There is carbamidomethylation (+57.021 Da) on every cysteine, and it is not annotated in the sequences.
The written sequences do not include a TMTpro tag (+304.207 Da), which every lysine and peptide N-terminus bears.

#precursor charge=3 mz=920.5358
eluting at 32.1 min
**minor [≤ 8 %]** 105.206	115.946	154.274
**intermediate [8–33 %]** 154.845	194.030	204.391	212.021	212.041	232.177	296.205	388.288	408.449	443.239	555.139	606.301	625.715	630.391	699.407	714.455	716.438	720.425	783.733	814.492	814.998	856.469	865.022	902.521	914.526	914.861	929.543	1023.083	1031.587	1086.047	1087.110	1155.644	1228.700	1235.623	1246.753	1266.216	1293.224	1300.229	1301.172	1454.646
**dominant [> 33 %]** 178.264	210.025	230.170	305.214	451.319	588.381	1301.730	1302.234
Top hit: KKEEEATEWQHK
Confidence: 99%
Modified residues: only the fixed ones
Monoisotopic mass: 2758.5760 Da
Error: +3.5 ppm
Share of listed intensity explained: 31%
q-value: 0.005
Protein: Radixin (Rdx, P26043)
Measured neutral mass: 2758.586 Da
Fragment assignments:
451.319 → y1
588.381 → y2
305.214 → intact tag
929.543 → b8++
914.861 → p-NH3+++
902.521 → y4
814.998 → b6++ M+1
865.022 → b7++
914.526 → p-H2O+++
714.455 → b4++
716.438 → y3
699.407 → y3-NH3
814.492 → b6++

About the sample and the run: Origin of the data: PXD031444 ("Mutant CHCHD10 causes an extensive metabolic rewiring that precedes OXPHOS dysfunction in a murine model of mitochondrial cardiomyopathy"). The sample was sourced from Mus musculus. The sample: material: heart. The proteins were cleaved with trypsin. Spectra from Orbitrap Fusion Lumos, fragmentation method HCD.